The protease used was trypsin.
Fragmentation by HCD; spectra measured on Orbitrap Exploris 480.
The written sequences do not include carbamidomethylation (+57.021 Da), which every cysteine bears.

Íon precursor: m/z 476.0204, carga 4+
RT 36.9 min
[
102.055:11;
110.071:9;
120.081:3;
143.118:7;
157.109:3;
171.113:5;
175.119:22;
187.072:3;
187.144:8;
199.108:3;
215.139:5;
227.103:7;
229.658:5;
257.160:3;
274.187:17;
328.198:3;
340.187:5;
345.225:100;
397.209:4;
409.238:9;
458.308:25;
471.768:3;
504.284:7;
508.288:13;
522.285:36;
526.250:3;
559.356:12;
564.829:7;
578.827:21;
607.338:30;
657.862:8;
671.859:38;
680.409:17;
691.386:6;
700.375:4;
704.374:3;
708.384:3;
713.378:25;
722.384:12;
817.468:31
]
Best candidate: RPVVIDHPELGETIAVR
How sure: near certain
Also possible: nothing close
Chemical formula: C84H141N25O25 | Calculated monoisotopic mass: 1900.0530 Da | Matched intensity: 90% | Species: Streptomyces albidoflavus | Neutral mass: 1900.052 Da
Annotation:
[
102.055:11 [E immonium];
110.071:9 [H immonium];
120.081:3 [unassigned];
143.118:7 [internal-LG-CO];
157.109:3 [y1-H2O];
171.113:5 [internal-LG];
175.119:22 [y1];
187.072:3 [internal-GE];
187.144:8 [internal-TI-CO];
199.108:3 [internal-PE-CO];
215.139:5 [internal-TI];
227.103:7 [internal-PE];
229.658:5 [y4^2];
257.160:3 [y2-NH3];
274.187:17 [y2];
328.198:3 [y3-NH3];
340.187:5 [internal-PEL];
345.225:100 [y3];
397.209:4 [internal-PELG];
409.238:9 [b7^2];
458.308:25 [y4];
471.768:3 [parent-NH3^4];
504.284:7 [unassigned];
508.288:13 [unassigned];
522.285:36 [b9^2];
526.250:3 [internal-PELGE];
559.356:12 [y5];
564.829:7 [unassigned];
578.827:21 [b10^2];
607.338:30 [b11^2];
657.862:8 [unassigned];
671.859:38 [b12^2];
680.409:17 [b6];
691.386:6 [unassigned];
700.375:4 [unassigned];
704.374:3 [unassigned];
708.384:3 [unassigned];
713.378:25 [b13-H2O^2];
722.384:12 [b13^2];
817.468:31 [b7]
]